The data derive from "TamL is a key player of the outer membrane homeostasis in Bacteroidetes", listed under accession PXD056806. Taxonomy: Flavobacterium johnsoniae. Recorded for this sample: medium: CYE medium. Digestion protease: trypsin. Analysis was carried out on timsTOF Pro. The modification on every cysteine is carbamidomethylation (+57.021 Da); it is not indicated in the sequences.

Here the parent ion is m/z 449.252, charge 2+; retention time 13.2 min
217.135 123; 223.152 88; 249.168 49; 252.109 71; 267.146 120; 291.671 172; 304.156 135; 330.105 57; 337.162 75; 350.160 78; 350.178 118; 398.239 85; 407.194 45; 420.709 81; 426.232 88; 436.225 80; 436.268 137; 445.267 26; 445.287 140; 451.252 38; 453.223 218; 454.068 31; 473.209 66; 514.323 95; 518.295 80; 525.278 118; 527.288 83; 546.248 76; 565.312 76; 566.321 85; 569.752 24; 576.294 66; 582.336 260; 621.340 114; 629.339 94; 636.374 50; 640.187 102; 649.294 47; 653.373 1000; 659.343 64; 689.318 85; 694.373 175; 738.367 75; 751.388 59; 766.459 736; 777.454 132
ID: MIAHLQGK, confident
Molecular formula: C39H68N12O10S
Calculated mass: 896.4902 Da
Backbone bonds with an ion: 7 of 7
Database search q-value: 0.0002
Protein match: Holliday junction branch migration complex subunit RuvA (ruvA, A0A1M6RDB3)
Species: Flavobacterium johnsoniae
Residues the ladder does not order: none
Explained peaks:
582.336,y5
291.671,y5++
653.373,y6
766.459,y7
453.223,b4
566.321,b5
694.373,b6
751.388,b7
565.312,y5-NH3
217.135,a2